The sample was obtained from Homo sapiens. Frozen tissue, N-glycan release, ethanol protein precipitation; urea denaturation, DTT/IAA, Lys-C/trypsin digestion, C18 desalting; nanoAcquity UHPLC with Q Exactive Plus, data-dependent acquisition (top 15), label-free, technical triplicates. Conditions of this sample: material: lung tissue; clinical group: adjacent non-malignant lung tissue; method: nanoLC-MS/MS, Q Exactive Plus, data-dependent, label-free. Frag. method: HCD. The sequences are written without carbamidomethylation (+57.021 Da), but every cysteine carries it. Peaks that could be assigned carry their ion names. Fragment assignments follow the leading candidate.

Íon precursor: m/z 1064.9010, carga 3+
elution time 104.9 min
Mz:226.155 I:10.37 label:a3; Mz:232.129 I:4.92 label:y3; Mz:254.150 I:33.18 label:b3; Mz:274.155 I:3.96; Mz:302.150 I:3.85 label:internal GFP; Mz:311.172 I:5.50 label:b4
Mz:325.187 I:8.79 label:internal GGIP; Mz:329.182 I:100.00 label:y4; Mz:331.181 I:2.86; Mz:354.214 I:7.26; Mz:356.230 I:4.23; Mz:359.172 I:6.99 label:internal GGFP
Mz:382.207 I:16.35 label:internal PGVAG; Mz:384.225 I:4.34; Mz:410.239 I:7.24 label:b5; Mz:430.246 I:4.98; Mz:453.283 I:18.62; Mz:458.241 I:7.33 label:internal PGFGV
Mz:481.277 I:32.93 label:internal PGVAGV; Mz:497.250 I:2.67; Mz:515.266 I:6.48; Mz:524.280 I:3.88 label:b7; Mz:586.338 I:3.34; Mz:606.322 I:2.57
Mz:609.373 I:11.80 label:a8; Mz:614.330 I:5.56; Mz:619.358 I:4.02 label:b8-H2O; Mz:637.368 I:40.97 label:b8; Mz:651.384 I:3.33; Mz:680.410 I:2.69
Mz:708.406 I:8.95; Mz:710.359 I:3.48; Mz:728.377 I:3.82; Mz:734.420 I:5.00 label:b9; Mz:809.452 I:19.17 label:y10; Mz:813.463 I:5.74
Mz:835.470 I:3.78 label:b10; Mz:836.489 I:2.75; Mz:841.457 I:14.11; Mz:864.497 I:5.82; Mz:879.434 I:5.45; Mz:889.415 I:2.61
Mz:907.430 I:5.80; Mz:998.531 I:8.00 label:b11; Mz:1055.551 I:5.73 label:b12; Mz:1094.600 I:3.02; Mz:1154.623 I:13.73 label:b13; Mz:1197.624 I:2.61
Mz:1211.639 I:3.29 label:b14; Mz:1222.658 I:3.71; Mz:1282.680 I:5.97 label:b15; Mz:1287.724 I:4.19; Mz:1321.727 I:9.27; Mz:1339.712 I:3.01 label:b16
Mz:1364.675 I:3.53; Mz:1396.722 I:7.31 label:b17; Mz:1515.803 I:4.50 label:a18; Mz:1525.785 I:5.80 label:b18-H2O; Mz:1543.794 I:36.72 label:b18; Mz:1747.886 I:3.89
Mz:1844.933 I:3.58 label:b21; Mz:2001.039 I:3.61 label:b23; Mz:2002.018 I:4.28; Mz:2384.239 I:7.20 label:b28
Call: PGVGVGGIPTYGVGAGGFPGFGVGVGGIPGVAGVPGVG
Chance of being right: 0.99
Mods: none | Molecular formula: C148H226N38O41 | Error: +1.4 ppm | Bond coverage: 20 of 37